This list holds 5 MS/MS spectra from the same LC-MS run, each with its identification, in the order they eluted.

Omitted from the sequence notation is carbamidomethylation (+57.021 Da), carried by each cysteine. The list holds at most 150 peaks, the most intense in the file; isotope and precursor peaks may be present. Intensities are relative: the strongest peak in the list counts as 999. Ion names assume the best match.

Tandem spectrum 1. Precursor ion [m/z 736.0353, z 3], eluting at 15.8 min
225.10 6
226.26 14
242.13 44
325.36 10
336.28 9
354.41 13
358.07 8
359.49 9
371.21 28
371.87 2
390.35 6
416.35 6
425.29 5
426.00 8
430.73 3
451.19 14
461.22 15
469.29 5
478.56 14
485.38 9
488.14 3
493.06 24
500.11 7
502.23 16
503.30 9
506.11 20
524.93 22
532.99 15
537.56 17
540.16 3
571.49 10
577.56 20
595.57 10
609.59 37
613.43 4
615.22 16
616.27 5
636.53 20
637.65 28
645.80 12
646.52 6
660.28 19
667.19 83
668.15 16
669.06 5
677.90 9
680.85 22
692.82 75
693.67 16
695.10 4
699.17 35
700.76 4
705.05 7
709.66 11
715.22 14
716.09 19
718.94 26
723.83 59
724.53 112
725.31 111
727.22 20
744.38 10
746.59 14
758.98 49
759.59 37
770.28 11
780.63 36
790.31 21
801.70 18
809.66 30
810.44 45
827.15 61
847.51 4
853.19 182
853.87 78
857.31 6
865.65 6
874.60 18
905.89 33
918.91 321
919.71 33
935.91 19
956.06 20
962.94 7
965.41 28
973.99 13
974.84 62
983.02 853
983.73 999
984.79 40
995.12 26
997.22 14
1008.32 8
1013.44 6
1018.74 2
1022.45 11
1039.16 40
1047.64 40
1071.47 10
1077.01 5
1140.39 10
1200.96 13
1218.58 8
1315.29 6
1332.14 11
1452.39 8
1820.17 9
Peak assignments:
  609.59 y11++
  758.98 y14++ +ALD
  809.66 y15++ +T
  853.19 y16++ +S
  918.91 y17++ +M
  983.02 y18++ +E
  242.13 b2+ +LQ
  371.21 b3+ +E
  995.12 b18++
  667.19 y12++ or b12++
Best match: LQEMSTALDQSELDKGELAK
Reliability: 0.99
Competing matches: none in contention

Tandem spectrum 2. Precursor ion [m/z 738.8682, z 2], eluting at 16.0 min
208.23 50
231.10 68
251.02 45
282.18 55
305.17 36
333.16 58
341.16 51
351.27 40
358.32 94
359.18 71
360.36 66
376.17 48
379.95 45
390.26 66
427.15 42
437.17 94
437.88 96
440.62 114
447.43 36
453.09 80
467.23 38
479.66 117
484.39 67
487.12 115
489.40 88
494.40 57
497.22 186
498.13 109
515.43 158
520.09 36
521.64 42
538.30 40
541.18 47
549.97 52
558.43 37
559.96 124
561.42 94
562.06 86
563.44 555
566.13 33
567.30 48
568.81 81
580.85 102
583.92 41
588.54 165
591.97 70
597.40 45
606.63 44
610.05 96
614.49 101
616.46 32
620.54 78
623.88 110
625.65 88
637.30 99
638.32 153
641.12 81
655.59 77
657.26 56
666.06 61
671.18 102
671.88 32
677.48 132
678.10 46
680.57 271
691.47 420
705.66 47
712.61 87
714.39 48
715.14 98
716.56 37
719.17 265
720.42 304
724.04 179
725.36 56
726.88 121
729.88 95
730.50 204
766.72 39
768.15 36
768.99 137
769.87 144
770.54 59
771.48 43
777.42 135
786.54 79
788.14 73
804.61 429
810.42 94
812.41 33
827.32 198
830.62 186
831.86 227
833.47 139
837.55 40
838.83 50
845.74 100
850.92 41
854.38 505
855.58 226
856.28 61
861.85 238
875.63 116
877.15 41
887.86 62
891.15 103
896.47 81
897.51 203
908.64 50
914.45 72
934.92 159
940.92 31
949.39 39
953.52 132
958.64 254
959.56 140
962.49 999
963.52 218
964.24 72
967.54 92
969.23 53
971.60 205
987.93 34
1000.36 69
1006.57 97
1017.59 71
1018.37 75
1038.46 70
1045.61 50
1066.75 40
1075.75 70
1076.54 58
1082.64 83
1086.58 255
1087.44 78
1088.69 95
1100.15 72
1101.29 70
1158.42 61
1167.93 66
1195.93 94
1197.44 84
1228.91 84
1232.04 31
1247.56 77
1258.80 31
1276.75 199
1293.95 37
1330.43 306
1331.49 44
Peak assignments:
  563.44 y5+
  691.47 y6+ +Q
  804.61 y7+ +L
  875.63 y8+ +A
  962.49 y9+ +S
  1075.75 y10+ +L
  1276.75 y12+ +NS
  515.43 b5+
  971.60 b10+
  1258.80 y12-H2O+
  896.47 b9-H2O+
  897.51 b9-NH3+
  953.52 b10-H2O+
  1082.64 b11-H2O+
  729.88 precursor-H2O++
  963.52 y9+ iso1
Best match: AENSLSALQGEMVK
Reliability: 0.90
Competing matches: none in contention

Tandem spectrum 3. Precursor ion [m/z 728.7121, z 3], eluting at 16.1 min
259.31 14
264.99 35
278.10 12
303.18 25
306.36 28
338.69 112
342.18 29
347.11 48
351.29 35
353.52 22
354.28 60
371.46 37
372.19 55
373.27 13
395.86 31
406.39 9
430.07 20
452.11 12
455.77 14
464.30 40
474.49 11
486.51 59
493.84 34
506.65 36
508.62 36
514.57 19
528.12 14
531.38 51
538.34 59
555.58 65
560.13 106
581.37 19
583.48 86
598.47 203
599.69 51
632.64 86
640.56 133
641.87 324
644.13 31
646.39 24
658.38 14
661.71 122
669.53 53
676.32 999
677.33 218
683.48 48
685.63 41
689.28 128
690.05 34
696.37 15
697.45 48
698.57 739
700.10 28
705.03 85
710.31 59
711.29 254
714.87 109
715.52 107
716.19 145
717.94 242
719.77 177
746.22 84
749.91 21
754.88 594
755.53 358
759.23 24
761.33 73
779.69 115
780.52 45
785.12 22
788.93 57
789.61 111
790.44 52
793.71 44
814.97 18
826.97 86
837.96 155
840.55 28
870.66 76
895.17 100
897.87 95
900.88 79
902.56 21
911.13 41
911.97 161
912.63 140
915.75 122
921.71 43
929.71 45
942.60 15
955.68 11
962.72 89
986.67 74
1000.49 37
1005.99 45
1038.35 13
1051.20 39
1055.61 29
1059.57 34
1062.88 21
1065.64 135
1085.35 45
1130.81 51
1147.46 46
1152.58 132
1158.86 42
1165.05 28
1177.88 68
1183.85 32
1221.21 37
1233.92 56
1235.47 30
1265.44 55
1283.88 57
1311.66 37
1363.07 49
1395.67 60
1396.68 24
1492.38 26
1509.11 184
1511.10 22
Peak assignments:
  306.36 y2+ +MR
  676.32 y6+
  338.69 y6++
  789.61 y7+ +I
  902.56 y8+ +L
  583.48 b5+
  840.55 b7+ +QE
  641.87 b11++
  698.57 b12++ +L
  1509.11 b13+ +I
  754.88 b13++
  746.22 b13-H2O++
  677.33 y6+ iso1
  790.44 y7+ iso1
Best match: LLVQEQEAKENLIPASDMR
Reliability: 0.90
Competing matches: none in contention

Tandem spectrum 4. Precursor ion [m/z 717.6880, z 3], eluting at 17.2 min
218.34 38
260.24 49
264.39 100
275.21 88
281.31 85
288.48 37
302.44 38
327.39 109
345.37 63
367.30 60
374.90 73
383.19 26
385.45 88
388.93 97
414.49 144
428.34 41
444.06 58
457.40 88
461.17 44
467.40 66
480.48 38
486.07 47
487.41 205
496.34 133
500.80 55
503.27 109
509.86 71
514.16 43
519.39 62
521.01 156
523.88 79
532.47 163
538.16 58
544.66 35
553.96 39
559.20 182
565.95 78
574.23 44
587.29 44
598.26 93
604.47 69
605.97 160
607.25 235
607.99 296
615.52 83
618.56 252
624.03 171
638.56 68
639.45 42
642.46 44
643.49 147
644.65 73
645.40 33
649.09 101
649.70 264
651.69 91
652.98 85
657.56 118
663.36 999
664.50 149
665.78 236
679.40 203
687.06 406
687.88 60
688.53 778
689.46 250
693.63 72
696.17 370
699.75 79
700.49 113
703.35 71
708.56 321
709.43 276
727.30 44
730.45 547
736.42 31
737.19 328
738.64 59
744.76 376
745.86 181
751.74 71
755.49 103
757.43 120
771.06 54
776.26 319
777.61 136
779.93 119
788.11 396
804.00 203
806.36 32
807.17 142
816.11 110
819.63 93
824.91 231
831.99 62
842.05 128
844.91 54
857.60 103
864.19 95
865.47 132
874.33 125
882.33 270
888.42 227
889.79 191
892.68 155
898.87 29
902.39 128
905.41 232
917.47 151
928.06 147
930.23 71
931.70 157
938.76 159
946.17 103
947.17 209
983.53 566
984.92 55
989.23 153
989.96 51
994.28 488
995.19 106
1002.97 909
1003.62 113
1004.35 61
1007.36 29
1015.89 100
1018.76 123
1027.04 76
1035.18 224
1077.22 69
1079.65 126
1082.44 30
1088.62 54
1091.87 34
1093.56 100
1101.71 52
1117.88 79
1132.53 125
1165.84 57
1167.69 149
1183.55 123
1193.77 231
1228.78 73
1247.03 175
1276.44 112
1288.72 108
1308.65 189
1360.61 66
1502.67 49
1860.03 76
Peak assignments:
  260.24 y2+ +LK
  503.27 y4+ +QD
  663.36 y5+ +C
  776.26 y6+ +L
  388.93 y6++
  905.41 y7+ +E
  574.23 y9++ +LE
  345.37 b7++
  917.47 b9+ +VE
  1004.35 b10+ +S
  559.20 b11++ +L
  624.03 b12++ +E
  688.53 b13++ +E
  744.76 b14++ +L
  824.91 b15++ +C
  1002.97 b18++ +QDL
  888.42 y7-NH3+
  664.50 y5+ iso1
Best match: VSSSEAKVESLEELCQDLK
Reliability: 0.99
Competing matches: none in contention

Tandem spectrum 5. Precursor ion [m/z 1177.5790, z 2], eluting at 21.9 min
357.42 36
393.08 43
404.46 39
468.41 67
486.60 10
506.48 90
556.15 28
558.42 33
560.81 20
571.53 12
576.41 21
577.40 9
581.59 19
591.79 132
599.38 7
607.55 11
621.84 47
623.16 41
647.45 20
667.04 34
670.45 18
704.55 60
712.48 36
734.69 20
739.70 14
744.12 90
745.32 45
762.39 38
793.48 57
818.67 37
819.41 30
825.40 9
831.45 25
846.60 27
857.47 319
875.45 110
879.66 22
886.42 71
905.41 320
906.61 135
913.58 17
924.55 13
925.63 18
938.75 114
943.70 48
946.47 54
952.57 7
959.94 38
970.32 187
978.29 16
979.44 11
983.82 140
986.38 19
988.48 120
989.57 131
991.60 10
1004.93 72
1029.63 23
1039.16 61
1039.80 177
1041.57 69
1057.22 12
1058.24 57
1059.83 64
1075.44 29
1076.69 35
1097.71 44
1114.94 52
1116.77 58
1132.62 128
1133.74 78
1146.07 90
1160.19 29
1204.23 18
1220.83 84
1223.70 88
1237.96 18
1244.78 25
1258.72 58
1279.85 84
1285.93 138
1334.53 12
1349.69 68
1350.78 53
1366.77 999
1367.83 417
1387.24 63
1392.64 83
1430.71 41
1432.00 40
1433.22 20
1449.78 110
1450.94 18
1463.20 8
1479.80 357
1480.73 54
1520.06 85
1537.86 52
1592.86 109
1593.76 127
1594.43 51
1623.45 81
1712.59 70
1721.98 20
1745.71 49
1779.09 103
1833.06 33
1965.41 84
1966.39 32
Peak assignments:
  704.55 y6+
  905.41 y8+ +SN
  1132.62 y10+ +QV
  1279.85 y11+ +F
  1366.77 y12+ +S
  1479.80 y13+ +I
  1592.86 y14+ +L
  1721.98 y15+ +E
  1779.09 y16+ +G
  1039.80 y19++ +LGE
  576.41 b5+
  762.39 b7+ +GE
  875.45 b8+ +L
  988.48 b9+ +I
  1075.44 b10+ +S
  1449.78 b13+ +FQV
  1349.69 y12-NH3+
  857.47 b8-H2O+
  1833.06 b17-H2O+
  577.40 b5+ iso1
  906.61 y8+ iso1
  1133.74 y10+ iso1
  1367.83 y12+ iso1
  1450.94 b13+ iso1
  1480.73 y13+ iso1
  1593.76 y14+ iso1
Best match: EM(ox)LGEGELISFQVSNLSDELK
Reliability: 0.99
Competing matches: none in contention

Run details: The sample originates from Arabidopsis thaliana. The protein sample was treated with trypsin for digestion. Tandem mass spectra were obtained on LTQ Orbitrap by means of CID fragmentation. Low-resolution MS/MS; allow 0.5 m/z on fragment masses.